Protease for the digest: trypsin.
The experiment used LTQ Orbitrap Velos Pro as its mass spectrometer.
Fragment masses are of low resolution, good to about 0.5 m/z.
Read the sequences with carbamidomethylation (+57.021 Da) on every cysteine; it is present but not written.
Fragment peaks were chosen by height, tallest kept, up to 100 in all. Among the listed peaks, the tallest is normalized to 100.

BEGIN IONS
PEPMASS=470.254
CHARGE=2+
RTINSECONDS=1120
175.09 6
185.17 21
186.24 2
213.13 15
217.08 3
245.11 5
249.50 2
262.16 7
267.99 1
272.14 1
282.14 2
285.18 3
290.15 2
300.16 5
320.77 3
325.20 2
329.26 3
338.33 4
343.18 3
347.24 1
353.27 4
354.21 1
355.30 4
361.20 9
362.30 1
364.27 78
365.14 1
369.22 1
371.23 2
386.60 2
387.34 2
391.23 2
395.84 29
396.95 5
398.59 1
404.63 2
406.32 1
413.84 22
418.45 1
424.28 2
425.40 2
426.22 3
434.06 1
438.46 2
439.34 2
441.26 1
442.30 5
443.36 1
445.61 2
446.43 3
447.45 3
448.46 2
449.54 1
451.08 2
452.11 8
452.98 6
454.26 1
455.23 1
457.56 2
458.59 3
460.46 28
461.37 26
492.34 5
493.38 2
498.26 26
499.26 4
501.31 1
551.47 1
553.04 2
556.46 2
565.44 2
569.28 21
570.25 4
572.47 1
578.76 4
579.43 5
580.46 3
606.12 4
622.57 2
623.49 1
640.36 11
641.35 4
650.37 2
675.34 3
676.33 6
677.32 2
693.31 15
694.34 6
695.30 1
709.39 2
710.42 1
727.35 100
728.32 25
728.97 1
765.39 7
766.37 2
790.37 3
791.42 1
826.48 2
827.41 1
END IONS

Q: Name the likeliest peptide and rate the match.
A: IVSAAHADR
Certainty: almost certain

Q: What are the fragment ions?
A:
175.09: y1
185.17: a2
213.13: b2
285.18: y5++
290.15: y2
300.16: b3
353.27: b4-H2O
354.21: b4-H2O 13C
361.20: y3
362.30: y3 13C
364.27: y7++
371.23: b4
413.84: y8++
424.28: b5-H2O
442.30: b5
443.36: b5 13C
498.26: y4
499.26: y4 13C
569.28: y5
570.25: y5 13C
579.43: b6
580.46: b6 13C
640.36: y6
641.35: y6 13C
650.37: b7
709.39: y7-H2O
710.42: y7-H2O 13C
727.35: y7
728.32: y7 13C
765.39: b8
766.37: b8 13C
826.48: y8
827.41: y8 13C